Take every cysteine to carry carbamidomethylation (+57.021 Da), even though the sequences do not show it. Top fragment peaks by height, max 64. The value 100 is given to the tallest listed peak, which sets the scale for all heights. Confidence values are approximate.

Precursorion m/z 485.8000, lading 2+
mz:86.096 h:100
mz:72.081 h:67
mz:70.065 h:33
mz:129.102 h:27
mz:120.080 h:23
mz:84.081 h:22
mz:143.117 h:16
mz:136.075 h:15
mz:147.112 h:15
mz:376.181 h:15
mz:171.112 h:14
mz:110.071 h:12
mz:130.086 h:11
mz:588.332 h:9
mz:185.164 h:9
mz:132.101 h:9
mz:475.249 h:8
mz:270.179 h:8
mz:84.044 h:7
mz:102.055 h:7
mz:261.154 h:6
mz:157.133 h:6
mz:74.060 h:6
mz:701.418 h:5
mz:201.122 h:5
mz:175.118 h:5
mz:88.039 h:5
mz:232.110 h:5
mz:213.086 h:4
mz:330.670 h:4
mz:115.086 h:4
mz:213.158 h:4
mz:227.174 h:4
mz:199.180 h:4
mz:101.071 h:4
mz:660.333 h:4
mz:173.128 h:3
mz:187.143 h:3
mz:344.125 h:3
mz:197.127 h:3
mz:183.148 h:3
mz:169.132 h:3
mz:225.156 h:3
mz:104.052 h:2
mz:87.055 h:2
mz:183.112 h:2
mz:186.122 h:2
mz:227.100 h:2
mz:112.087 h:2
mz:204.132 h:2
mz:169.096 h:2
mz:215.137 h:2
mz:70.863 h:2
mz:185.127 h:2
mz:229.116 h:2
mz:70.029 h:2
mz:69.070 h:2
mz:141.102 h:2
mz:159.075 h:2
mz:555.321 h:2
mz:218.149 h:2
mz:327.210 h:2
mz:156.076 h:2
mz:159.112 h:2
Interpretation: GLVILVN[Deamidated]GGK
Match confidence: 0.99
PTMs: deamidation on N7 | Molecular formula: C44H79N11O13 | Calculated mass: 969.5859 Da | Precursor error: -0.4 ppm | Bonds covered: 8 of 9 | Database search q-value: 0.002 | Measured neutral mass: 969.585 Da
Peak annotations:
147.11  y1+
204.13  y2+
261.15  y3+
376.18  y4+
475.25  y5+
588.33  y6+
701.42  y7+
171.11  b2+
270.18  b3+
129.10  y1-H2O+
130.09  y1-NH3+
186.12  y2-H2O+
143.12  a2+
185.16  int LV-CO
199.18  int IL-CO
213.16  int LV
227.17  int IL
72.08  V immonium
84.08  K-NH3 immonium
86.10  L/I immonium

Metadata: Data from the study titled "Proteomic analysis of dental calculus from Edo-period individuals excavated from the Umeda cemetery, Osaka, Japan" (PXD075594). Conditions of this sample: organism: Homo sapiens; material: dental calculus (archaeological). The protease used was trypsin. Setup: Q Exactive Plus, HCD.